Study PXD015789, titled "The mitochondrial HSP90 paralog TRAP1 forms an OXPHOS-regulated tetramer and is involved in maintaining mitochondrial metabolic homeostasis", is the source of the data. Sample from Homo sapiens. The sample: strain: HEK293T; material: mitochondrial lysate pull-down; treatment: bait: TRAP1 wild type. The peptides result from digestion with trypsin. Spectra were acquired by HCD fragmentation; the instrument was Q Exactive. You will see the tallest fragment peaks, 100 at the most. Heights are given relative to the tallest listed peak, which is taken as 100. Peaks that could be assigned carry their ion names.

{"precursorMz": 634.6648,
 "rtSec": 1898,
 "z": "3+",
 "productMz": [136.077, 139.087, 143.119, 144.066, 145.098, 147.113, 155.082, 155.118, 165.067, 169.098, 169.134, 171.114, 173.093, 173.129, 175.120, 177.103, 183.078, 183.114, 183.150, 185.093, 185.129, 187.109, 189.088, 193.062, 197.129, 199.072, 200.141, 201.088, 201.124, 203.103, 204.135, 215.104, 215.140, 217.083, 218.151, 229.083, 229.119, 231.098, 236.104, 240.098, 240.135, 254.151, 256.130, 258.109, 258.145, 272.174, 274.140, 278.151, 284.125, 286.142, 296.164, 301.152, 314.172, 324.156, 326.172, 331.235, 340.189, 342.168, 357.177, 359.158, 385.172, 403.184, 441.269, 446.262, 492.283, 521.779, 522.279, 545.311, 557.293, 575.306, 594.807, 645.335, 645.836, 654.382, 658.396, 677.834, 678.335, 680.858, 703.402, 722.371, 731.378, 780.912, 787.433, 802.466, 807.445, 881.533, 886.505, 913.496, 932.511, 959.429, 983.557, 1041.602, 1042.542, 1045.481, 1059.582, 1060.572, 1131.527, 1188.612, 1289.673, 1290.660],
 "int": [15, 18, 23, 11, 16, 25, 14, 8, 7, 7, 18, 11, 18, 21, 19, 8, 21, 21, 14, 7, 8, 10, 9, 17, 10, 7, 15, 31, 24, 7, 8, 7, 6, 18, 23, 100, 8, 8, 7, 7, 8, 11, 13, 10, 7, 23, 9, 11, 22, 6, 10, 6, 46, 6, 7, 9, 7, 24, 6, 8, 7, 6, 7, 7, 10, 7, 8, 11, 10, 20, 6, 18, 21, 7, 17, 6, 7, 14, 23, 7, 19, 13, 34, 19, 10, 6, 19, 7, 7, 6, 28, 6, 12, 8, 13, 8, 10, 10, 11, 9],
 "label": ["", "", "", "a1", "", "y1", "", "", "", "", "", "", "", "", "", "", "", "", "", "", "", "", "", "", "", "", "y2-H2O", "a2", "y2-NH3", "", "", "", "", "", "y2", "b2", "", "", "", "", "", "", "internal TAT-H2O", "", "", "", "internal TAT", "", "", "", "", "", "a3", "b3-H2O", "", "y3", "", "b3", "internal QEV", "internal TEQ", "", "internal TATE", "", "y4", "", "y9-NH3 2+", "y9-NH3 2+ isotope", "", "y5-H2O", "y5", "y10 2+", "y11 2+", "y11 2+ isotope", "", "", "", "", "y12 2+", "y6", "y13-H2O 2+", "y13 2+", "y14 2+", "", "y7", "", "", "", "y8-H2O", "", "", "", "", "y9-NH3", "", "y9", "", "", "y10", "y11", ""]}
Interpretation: [Acetyl]-EGIVTATEQEVKEDIAK
How sure: good, 90%
Alternative assignments: none found
Mods: acetylation on the N-terminus
Calculated monoisotopic mass: 1900.9630 Da
Precursor mass error: +5.1 ppm
Source protein: Heat shock protein 75 kDa, mitochondrial (TRAP1, Q12931)
Position in protein: 450-466